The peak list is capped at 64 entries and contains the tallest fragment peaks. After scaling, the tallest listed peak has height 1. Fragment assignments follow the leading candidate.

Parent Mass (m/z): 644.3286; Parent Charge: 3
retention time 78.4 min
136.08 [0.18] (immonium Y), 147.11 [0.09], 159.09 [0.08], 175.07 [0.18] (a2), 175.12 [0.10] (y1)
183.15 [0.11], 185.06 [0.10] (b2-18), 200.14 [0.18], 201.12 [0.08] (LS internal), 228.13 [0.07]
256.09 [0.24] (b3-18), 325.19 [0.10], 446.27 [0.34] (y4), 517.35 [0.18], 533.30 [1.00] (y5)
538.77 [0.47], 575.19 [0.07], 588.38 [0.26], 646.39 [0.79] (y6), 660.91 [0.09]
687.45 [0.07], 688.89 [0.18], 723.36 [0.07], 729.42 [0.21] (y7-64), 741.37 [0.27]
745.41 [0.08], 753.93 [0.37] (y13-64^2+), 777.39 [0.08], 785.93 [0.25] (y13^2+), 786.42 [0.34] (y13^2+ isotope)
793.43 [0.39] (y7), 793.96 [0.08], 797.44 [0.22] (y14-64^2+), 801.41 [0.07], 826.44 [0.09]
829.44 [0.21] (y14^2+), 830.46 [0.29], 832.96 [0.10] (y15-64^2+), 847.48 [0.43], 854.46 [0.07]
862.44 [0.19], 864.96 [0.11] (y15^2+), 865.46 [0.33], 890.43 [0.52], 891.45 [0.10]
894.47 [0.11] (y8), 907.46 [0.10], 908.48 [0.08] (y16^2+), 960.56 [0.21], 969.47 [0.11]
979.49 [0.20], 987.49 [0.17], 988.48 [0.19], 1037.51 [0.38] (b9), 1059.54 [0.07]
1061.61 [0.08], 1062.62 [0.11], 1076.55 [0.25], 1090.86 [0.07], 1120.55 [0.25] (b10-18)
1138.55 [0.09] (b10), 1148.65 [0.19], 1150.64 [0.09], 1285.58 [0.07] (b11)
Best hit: DSASPRYIFTM(ox)LSSLAR
Confidence: 99%
Close rivals: -
PTMs: oxidation on M11 | Formula: C84H135N23O27S | Calculated monoisotopic mass: 1929.9618 Da | Intensity explained: 49% | Bonds covered: 10 of 16 | Order not fixed by the main ion series: P5-F9, S14-A16

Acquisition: The sample derives from Homo sapiens. The sample: strain: U2OS; treatment: untreated; time: 0 h; extract: His10-SUMO-2 conjugate purification (denaturing). Enzyme: trypsin. Method used for fragmentation: HCD.